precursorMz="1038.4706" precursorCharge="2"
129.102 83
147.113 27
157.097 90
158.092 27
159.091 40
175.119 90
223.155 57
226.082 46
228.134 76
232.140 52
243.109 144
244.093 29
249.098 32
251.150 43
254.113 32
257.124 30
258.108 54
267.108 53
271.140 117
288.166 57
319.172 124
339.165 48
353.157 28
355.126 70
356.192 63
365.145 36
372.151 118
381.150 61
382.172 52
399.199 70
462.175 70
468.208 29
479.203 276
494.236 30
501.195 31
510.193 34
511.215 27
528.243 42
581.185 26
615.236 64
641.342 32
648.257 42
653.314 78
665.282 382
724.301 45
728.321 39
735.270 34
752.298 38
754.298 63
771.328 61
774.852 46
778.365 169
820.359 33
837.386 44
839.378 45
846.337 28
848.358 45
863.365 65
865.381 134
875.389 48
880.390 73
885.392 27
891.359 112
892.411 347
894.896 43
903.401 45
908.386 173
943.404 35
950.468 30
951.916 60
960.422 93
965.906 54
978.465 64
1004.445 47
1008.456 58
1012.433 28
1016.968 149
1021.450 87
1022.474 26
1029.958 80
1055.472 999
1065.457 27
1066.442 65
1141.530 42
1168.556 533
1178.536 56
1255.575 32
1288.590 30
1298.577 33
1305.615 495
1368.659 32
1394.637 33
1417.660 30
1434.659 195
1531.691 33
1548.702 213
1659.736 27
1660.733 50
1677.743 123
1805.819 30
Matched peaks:
175.119,y1
232.140,y2
319.172,y3
479.203,y4
665.282,y5
778.365,y6
892.411,y7
1055.472,y8
1168.556,y9
1305.615,y10
653.314,y10++
1434.659,y11
1548.702,y12
774.852,y12++
1677.743,y13
839.378,y13++
903.401,y14++
960.422,y15++
157.097,b1
271.140,b2
399.199,b3
528.243,b4
771.328,b6
908.386,b7
1298.577,b10
158.092,y1-NH3
462.175,y4-NH3
648.257,y5-NH3
875.389,y7-NH3
1288.590,y10-NH3
1659.736,y13-H2O
894.896,y14-NH3++
951.916,y15-NH3++
254.113,b2-NH3
382.172,b3-NH3
511.215,b4-NH3
754.298,b6-NH3
891.359,b7-NH3
1004.445,b8-NH3
1394.637,b11-NH3
129.102,a1
880.390,a7
1029.958,prec-NH3++
223.155,internal HI-CO
226.082,internal EN-H2O
228.134,internal NL
243.109,internal NQ
244.093,internal EN
249.098,internal EH-H2O
251.150,internal HI
258.108,internal QE
267.108,internal EH
372.151,internal NQE
381.150,internal NEH
494.236,internal NEHI
501.195,internal QENE
510.193,internal ENEH
159.091,Imm-W
1660.733,y13-H2O isotope
Peptide call: (carb)-LNQENEHIYNLWC(cam)SGR
Confidence: high, 99%
Precursor mass error: -0.6 ppm
Explained intensity: 78%
Backbone bonds with an ion: 15 of 15
Protein: PAT complex subunit CCDC47 (CCDC47, Q96A33)
Observed mass: 2074.927 Da

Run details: The sample analysed here came from Homo sapiens. Recorded for this sample: clinical group: histologically normal; time: adult; material: CD4+ T cells; extract: basic reversed-phase peptide fractionation; method: basic reversed-phase fractionation, LTQ Orbitrap Elite; fraction: 22. For digestion, trypsin was used. The spectra were recorded with HCD fragmentation.